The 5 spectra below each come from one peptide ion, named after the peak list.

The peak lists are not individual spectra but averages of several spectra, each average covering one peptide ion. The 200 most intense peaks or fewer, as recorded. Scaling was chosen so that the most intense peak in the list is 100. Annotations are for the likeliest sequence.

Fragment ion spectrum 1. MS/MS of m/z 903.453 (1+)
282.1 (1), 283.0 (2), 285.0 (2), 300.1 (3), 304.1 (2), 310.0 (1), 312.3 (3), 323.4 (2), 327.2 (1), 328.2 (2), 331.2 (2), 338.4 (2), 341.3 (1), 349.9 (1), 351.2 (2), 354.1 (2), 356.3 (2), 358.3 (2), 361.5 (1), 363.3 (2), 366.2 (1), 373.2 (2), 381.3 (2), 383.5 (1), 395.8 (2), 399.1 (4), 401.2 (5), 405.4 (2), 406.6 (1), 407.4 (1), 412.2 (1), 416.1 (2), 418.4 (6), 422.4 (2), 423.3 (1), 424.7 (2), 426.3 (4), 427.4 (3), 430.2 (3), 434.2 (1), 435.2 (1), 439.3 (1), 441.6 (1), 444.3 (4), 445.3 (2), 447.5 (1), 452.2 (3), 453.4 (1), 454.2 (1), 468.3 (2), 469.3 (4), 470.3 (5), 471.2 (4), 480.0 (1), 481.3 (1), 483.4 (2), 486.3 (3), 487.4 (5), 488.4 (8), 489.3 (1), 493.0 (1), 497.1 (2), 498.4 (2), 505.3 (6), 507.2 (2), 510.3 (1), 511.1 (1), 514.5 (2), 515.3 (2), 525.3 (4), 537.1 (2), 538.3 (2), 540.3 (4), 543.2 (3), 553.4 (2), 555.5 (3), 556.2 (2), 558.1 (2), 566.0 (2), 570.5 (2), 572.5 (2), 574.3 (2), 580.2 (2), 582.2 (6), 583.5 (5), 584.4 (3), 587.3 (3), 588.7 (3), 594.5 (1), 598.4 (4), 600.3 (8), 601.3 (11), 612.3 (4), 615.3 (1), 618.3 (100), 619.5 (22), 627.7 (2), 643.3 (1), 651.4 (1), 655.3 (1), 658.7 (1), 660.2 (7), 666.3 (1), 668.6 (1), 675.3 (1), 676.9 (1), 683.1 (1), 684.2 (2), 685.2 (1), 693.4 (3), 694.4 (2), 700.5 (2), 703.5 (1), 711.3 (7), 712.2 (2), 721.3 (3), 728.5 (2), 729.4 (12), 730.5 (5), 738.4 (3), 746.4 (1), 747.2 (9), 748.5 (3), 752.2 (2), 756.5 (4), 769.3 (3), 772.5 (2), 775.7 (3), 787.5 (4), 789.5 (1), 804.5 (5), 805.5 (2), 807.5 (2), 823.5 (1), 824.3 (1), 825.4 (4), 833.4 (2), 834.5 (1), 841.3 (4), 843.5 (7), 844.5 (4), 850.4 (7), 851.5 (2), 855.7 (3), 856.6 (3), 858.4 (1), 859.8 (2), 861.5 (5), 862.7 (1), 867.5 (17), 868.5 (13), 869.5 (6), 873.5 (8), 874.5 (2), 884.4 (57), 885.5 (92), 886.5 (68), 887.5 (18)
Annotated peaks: y_6 (618.3), y_6-17 (601.3), b_7 or y_6-18 (600.3), b_8 or y_7-18 (729.4), precursor-18 (885.5)
Assignment: VGELSGGER
Probability: 99%
Alternatives: none close
Mods: none | Share of listed intensity explained: 28% | Protein's organism: Escherichia coli

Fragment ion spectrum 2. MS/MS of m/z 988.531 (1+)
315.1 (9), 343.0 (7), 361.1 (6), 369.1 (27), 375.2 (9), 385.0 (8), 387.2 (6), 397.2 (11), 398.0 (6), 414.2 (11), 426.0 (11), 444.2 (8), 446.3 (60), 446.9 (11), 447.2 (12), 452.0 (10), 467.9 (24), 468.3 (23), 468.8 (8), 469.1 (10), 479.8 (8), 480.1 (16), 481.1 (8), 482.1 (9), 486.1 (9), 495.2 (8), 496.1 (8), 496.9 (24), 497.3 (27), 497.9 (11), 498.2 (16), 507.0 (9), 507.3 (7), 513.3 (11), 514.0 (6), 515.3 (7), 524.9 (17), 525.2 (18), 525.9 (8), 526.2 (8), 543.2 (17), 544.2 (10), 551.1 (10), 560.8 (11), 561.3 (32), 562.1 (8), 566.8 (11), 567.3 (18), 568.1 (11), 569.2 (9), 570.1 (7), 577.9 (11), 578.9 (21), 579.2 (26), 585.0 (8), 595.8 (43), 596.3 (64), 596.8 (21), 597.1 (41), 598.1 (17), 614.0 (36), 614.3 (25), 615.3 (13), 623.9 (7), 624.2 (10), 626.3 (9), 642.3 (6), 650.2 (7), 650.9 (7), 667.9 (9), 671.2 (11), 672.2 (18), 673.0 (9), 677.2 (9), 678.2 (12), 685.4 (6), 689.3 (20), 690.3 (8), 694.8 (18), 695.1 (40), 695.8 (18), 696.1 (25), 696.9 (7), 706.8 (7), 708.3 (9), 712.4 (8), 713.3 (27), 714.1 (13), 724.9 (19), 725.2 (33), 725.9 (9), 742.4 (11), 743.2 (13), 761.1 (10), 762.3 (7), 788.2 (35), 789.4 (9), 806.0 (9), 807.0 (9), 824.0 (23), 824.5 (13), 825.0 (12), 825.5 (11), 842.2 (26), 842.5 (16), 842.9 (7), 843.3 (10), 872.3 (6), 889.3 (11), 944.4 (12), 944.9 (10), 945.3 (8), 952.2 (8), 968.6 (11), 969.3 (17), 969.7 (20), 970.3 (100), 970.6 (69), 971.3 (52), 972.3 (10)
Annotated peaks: y_3 (375.2), y_4 (446.3), y_5 (561.3), y_6 (689.3), y_7 (788.2), y_8 (889.3), b_6 (614.0), b_7 (713.3), b_8 (842.5), b_5-18 (525.2), b_6-18 (596.3), b_7-18 (695.1), b_5 or y_5-18 (543.2), precursor-18 (970.3), y_6 M+1 (690.3)
Assignment: VTVQDAVEK
Probability: 99%
Alternatives: none close
Mods: none | Share of listed intensity explained: 26% | Protein's organism: Escherichia coli

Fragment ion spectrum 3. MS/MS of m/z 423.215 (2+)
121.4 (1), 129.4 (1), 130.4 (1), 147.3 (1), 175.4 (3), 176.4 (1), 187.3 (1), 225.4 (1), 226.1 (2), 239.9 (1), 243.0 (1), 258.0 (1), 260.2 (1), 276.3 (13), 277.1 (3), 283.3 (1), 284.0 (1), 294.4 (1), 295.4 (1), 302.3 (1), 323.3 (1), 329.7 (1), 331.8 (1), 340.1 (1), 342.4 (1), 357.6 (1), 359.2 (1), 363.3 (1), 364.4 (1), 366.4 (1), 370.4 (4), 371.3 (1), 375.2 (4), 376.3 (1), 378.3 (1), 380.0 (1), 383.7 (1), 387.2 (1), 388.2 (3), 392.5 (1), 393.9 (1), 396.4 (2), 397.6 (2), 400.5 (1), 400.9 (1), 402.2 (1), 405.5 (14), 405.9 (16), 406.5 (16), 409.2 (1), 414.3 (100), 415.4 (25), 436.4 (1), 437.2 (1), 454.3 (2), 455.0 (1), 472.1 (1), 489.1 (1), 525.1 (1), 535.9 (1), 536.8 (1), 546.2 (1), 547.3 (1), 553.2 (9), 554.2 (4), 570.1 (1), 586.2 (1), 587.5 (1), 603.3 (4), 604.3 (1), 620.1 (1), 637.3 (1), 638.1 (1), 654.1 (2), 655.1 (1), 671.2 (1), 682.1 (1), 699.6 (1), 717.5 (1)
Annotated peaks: y_2 (276.3), y_3 (375.2), y_6 (603.3), b_6-17 (553.2), precursor-18^2 (414.3), y_3 M+1 (376.3), b_6-17 M+1 (554.2), y_6 M+1 (604.3)
Assignment: QNGGNVTR
Probability: 99%
Alternatives: none close
Mods: none | Share of listed intensity explained: 51% | Protein's organism: Escherichia coli

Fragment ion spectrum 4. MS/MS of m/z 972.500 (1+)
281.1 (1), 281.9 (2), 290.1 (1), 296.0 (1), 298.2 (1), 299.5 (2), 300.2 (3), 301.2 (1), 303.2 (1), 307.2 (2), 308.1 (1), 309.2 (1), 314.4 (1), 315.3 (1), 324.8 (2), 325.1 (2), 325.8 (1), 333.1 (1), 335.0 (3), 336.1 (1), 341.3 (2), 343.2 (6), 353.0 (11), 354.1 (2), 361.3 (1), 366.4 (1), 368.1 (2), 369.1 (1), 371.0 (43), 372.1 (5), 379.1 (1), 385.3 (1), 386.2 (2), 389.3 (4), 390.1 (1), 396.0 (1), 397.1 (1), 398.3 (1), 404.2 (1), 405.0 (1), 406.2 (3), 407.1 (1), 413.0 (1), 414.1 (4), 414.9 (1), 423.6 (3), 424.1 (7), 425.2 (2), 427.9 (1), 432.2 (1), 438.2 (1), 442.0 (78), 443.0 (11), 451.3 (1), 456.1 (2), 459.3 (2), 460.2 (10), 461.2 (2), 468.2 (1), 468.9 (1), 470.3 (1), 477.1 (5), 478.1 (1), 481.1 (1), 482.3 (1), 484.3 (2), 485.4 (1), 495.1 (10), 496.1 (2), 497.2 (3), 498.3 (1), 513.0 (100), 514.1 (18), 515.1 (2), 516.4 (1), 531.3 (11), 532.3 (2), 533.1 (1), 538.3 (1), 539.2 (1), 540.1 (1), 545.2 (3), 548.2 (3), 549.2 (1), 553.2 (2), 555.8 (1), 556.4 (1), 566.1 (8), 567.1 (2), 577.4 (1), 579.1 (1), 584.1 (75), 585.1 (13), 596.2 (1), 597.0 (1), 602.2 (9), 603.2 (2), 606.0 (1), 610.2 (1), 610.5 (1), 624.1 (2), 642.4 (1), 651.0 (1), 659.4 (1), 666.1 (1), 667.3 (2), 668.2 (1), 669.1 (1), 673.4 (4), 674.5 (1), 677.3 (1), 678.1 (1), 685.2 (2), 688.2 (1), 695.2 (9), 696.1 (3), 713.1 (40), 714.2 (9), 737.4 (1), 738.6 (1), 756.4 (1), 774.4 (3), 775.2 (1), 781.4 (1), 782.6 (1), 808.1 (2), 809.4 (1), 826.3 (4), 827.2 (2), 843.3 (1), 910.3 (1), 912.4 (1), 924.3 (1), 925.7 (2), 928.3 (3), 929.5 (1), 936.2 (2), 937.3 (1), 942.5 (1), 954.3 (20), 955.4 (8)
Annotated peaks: y_4 (460.2), y_5 (531.3), y_6 (602.2), b_4 (371.0), b_5 (442.0), b_6 (513.0), b_7 (584.1), b_8 (713.1), b_6-18 (495.1), b_7-18 (566.1), b_8-18 (695.2), precursor-18 (954.3), b_4 M+1 (372.1), b_5 M+1 (443.0), y_4 M+1 (461.2), b_6-18 M+1 (496.1), b_6 M+1 (514.1), y_5 M+1 (532.3), b_7-18 M+1 (567.1), b_7 M+1 (585.1), y_6 M+1 (603.2), b_8-18 M+1 (696.1), b_8 M+1 (714.2)
Assignment: Q(pyro)STAAAAEIK
Probability: 99%
Alternatives: none close
Mods: cyclisation to pyroglutamate on Q1 | Share of listed intensity explained: 71% | Protein's organism: Escherichia coli

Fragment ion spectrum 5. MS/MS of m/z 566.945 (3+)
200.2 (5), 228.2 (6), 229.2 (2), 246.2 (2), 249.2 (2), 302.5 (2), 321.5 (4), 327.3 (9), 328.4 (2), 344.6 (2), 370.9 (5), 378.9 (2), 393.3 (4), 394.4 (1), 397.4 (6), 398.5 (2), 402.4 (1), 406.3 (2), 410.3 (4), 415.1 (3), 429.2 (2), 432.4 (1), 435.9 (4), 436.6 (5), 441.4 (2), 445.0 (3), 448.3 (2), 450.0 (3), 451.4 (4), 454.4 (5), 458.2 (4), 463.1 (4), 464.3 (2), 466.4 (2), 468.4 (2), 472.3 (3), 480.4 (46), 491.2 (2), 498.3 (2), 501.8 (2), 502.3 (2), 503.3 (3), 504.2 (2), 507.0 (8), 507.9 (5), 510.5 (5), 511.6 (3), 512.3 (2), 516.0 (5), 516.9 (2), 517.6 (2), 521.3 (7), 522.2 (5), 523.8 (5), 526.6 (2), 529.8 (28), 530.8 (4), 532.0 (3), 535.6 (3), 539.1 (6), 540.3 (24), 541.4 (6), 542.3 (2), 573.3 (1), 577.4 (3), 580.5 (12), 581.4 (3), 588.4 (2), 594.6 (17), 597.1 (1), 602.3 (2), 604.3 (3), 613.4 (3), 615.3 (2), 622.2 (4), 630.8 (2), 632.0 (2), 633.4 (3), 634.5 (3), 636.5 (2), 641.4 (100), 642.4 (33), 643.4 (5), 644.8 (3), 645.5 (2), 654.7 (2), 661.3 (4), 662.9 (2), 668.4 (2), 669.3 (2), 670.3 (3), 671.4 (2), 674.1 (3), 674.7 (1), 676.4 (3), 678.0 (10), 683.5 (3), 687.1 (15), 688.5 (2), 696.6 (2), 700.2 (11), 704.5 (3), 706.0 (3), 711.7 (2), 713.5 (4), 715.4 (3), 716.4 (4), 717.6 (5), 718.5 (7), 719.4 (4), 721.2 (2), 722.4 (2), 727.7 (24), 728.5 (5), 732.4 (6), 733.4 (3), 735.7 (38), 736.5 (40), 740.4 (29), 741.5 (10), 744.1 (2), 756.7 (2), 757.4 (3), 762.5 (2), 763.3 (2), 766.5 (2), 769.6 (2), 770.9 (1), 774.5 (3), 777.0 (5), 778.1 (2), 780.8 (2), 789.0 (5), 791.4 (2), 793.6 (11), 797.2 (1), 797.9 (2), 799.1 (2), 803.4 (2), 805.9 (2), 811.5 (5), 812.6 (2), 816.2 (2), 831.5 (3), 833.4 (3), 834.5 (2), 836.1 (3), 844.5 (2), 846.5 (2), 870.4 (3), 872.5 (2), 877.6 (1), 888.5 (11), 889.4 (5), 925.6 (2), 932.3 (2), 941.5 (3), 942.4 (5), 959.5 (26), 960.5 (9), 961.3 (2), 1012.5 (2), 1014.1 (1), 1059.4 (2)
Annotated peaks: y_3 (393.3), y_4 (540.3), y_5 (641.4), y_6 (740.4), y_7 (811.5), y_8 (925.6), y_9^2 (507.0), y_12^2 (687.1), y_13^2 (736.5), b_3 (327.3), b_7 (774.5), b_8 (888.5), b_9 (959.5), b_9^2 (480.4), b_10^2 (529.8), b_11^2 (580.5), y_12-18^2 (678.0), a_2 (200.2), b_13^2 or y_13-18^2 (727.7), y_3 M+1 (394.4), y_4 M+1 (541.4), y_5 M+1 (642.4), y_6 M+1 (741.5), y_7 M+1 (812.6), b_8 M+1 (889.4), b_9 M+1 (960.5)
Assignment: NLVNDMSNAVTFM(ox)VK
Probability: 99%
Alternatives: none close
Mods: oxidation on M13 | Share of listed intensity explained: 51% | Protein's organism: Escherichia coli

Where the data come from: Species sampled: Escherichia coli. Peptide fragmentation: CID. Low-resolution MS/MS; allow 0.5 m/z on fragment masses.